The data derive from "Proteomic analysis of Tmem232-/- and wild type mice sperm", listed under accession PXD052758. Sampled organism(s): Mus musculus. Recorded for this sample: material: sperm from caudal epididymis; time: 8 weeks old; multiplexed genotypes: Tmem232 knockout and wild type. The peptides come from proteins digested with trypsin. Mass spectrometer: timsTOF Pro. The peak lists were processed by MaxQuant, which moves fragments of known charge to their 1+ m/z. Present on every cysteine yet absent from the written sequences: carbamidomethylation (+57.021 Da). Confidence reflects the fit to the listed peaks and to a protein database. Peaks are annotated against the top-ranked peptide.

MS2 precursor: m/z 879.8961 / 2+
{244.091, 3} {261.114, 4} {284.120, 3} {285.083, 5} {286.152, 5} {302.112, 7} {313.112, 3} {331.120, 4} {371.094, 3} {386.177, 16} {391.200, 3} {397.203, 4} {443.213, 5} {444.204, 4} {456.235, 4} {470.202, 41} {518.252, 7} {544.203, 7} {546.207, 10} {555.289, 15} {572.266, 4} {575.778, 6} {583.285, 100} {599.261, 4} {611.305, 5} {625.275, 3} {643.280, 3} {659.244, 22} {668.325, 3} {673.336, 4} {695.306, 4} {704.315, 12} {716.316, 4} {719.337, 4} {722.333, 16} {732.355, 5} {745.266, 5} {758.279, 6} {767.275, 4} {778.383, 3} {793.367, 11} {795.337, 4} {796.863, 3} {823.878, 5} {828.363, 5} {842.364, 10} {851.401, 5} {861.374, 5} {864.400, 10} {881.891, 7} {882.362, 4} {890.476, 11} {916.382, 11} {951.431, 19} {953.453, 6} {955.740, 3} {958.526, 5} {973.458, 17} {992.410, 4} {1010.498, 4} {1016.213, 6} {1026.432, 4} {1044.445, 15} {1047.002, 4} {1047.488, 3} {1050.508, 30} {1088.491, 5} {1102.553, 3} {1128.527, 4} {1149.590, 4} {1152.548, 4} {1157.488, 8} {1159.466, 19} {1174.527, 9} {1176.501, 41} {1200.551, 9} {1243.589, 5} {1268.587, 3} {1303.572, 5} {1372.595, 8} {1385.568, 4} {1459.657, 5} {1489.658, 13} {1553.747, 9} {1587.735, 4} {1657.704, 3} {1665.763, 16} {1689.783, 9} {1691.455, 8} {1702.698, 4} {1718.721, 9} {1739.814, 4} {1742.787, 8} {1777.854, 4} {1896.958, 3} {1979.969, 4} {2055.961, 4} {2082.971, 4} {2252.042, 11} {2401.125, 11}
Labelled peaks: 261.114 (y2 +QN); 518.252 (y5 +SGL); 704.315 (y7 +AD); 992.410 (y9 +CQ); 1176.501 (y11 +PS); 302.112 (b2 +WD); 470.202 (b4 +PA); 583.285 (b5 +I); 1385.568 (b13); 244.091 (y2-NH3); 1159.466 (y11-NH3); 555.289 (a5); 397.203 (int DPAI); 659.244 (int PSCQAD)
Leading candidate: WDPAIPSCQADSGLQN
P(correct): 0.99
Mods: only the fixed ones
Molecular formula: C74H111N21O27S
Theoretical neutral mass: 1757.7679 Da
Precursor error: +5.5 ppm
Protein match: Zona pellucida sperm-binding protein 3 receptor (Zp3r, Q60736)
Organism: Mus musculus
Observed mass: 1757.778 Da
Termini: one end was not made by the enzyme